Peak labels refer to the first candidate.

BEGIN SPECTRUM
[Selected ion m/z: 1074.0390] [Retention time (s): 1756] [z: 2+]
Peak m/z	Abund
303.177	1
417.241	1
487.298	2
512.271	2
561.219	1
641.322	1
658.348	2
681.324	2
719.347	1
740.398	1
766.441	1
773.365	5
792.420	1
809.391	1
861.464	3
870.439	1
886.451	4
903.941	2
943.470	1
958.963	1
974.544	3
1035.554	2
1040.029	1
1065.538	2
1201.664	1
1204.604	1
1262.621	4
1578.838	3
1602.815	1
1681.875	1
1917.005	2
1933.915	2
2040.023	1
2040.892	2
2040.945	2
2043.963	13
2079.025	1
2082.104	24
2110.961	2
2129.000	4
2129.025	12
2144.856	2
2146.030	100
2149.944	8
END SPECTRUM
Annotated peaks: 303.177 -> y2 +QR, 487.298 -> y4 +AL, 861.464 -> y8, 974.544 -> y9 +L, 1204.604 -> y11 +N(deam)D, 809.391 -> y15 2+, 658.348 -> b6, 773.365 -> b7 +D, 886.451 -> b8 +L, 943.470 -> b9 +G, 958.963 -> y18-H2O 2+, 512.271 -> b5-H2O, 641.322 -> b6-NH3
Plausible peptides: {"VIESTQDLGN(deam)DLAGVM(ox)ALQR": 0.80, "VIESTQDLGNDLAGVM(ox)ALQR picked at isotope +1": 0.05}
Organism: Mus musculus

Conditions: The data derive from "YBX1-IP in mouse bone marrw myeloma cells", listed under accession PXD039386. Biological source: Mus musculus. Conditions of this sample: material: bone marrow myeloma cells; treatment: immunoprecipitation with anti-YBX1 antibody; extract: YBX1 immunoprecipitate, in-gel trypsin digest. The peptides come from proteins digested with trypsin. Fragmentation: CID; instrument: Q Exactive HF.